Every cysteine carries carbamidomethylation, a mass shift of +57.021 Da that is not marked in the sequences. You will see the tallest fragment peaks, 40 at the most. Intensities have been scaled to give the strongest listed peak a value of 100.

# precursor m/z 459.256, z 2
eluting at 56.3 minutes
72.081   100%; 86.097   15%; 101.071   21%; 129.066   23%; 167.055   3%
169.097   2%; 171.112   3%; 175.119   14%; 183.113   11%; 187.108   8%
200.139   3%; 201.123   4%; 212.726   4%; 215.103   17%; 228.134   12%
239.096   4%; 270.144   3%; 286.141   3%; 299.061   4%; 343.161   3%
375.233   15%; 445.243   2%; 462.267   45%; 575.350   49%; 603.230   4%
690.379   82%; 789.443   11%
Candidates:
1) GAVDLSSLR [0.99]
Modified residues: none; Monoisotopic mass: 916.4978 Da; Bonds covered: 6 of 8; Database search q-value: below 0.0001
Fragment assignments: {"175.119": "y1", "375.233": "y3", "462.267": "y4", "575.350": "y5", "690.379": "y6", "789.443": "y7", "129.066": "b2", "228.134": "b3", "343.161": "b4", "445.243": "y4-NH3", "101.071": "a2", "200.139": "a3", "171.112": "int. AV", "183.113": "int. LS-H2O", "187.108": "int. VD-CO", "201.123": "int. LS", "215.103": "int. VD", "286.141": "int. AVD", "72.081": "immonium V", "86.097": "immonium L/I"}

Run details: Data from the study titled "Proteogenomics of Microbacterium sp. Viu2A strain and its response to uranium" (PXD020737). This sample is of Microbacterium sp. origin. Recorded for this sample: strain: Viu2A. Protease: trypsin. The experiment used Q Exactive HF as its mass spectrometer.